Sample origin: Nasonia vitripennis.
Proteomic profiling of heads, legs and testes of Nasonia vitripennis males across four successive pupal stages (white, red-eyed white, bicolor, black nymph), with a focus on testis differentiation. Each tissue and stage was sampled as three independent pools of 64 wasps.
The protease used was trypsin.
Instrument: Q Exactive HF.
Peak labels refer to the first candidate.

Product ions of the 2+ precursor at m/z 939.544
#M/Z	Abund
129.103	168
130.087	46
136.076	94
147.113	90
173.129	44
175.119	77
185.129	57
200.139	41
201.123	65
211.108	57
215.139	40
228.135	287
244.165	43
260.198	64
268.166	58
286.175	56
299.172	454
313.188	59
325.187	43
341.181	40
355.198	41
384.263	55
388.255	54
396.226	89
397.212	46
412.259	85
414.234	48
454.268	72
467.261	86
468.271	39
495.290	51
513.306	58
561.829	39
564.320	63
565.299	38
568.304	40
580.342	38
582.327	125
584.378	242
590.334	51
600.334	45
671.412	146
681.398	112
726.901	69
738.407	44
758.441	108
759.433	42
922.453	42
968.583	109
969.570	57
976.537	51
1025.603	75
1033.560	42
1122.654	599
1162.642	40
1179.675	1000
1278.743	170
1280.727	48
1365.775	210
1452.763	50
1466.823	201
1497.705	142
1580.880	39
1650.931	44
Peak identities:
ion	m/z
y1 +K	147.113
y2 +I	260.198
y3 +Q	388.255
y5 +PV	584.378
y6 +S	671.412
y7 +S	758.441
y9 +PL	968.583
y10 +G	1025.603
y11 +P	1122.654
y11²⁺	561.829
y12 +G	1179.675
y12²⁺	590.334
y13 +V	1278.743
y14 +S	1365.775
y15 +T	1466.823
y17 +AL	1650.931
b2 +VQ	228.135
b3 +A	299.172
b4 +L	412.259
b5 +T	513.306
b6 +S	600.334
y1-H2O	129.103
y1-NH3	130.087
y12-NH3	1162.642
b2-NH3	211.108
b5-H2O	495.290
b6-H2O	582.327
b7-H2O	681.398
b8-H2O	738.407
a2	200.139
a4	384.263
LS-CO internal	173.129
AL internal	185.129
LS internal	201.123
LT internal	215.139
GPL internal	268.166
ALT internal	286.175
QAL internal	313.188
PVQ internal	325.187
SVGP internal	341.181
GPLS internal	355.198
QALT internal	414.234
What it could be:
#1 VQALTSVGPGPLSSPVQIK [high, 90%]
Monoisotopic mass: 1877.0622 Da
Matched intensity: 81%
Backbone bonds with an ion: 15 of 18
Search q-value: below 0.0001
Residues the ladder does not order: V1-Q2, P11-L12, P15-V16